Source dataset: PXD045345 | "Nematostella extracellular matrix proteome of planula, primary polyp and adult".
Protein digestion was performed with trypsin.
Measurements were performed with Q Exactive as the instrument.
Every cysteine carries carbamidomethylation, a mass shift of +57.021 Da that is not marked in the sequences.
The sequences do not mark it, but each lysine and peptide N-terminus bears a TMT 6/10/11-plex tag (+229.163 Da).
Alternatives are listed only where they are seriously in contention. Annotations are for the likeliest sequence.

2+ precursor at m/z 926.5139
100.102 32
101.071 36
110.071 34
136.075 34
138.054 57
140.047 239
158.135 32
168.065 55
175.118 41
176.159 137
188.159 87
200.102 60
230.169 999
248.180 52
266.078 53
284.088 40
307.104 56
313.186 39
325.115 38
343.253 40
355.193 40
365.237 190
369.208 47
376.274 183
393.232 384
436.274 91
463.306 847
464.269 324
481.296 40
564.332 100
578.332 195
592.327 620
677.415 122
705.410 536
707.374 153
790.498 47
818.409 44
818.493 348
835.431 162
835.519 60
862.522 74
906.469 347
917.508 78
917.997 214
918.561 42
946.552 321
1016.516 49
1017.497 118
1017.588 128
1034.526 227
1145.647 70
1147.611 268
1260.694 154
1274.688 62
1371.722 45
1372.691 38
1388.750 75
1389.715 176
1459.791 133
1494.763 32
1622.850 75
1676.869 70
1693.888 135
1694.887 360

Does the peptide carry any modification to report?
No, nothing to report.

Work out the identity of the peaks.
{"y(1)": 376.274, "y(2)": 463.306, "y(3)": 578.332, "y(4)": 707.374, "y(5)": 835.431, "y(6)": 906.469, "y(7)": 1034.526, "y(8)": 1147.611, "y(9)": 1260.694, "y(10)": 1388.750, "y(11)": 1459.791, "b(1)": 393.232, "b(2)": 464.269, "b(3)": 592.327, "b(4)": 705.410, "b(5)": 818.493, "b(6)": 946.552, "b(7)": 1017.588, "b(8)": 1145.647, "b(9)": 1274.688, "b(10)": 1389.715, "y(5)-NH3": 818.409, "y(7)-H2O": 1016.516, "y(7)-NH3": 1017.497, "b(10)-NH3": 1372.691, "a(1)": 365.237, "a(2)": 436.274, "a(3)": 564.332, "a(4)": 677.415, "a(5)": 790.498, "a(6)": 918.561, "prec-H2O++": 917.508, "prec-NH3++": 917.997, "internal-AQ": 200.102, "internal-AQL": 313.186, "Q immonium": 101.071, "Y immonium": 136.075, "whole tag": 230.169}

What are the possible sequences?
YAQLLQAQEDSK
Confidence: 0.99